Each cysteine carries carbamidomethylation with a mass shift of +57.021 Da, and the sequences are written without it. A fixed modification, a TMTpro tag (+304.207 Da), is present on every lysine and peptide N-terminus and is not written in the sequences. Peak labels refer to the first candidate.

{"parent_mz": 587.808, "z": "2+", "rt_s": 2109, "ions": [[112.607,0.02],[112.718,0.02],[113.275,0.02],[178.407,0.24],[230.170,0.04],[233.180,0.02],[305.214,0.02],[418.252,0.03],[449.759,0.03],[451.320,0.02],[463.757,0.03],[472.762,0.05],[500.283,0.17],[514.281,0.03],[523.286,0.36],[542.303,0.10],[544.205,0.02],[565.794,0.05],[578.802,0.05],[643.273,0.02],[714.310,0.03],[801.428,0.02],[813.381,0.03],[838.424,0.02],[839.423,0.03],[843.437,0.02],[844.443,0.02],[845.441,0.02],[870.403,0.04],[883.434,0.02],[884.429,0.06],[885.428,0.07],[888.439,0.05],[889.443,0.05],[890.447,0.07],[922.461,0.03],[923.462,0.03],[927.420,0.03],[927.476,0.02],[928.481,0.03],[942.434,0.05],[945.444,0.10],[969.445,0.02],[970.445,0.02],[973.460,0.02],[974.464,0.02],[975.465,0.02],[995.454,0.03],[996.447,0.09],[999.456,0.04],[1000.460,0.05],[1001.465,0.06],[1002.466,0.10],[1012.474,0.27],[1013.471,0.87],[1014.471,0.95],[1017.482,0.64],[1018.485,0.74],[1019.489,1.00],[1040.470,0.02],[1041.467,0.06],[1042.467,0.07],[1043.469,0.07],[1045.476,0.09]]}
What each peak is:
| m/z | ion |
|---|---|
| 544.205 | y4 |
| 643.273 | y5 +V |
| 714.310 | y6 +A |
| 813.381 | y7 +V |
| 578.802 | p-H2O++ |
| 305.214 | tag ion |
Candidate peptides:
1. GVAVLCTE with a sodium ion in place of a proton (+21.982 Da) (unlocalised) (weak)
Observed mass: 1173.601 Da

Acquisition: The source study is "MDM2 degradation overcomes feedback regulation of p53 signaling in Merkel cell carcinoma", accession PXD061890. The biological source of the sample is Homo sapiens. The digesting enzyme was trypsin. Peptides were fragmented with HCD and the spectra were recorded on Orbitrap Fusion Lumos.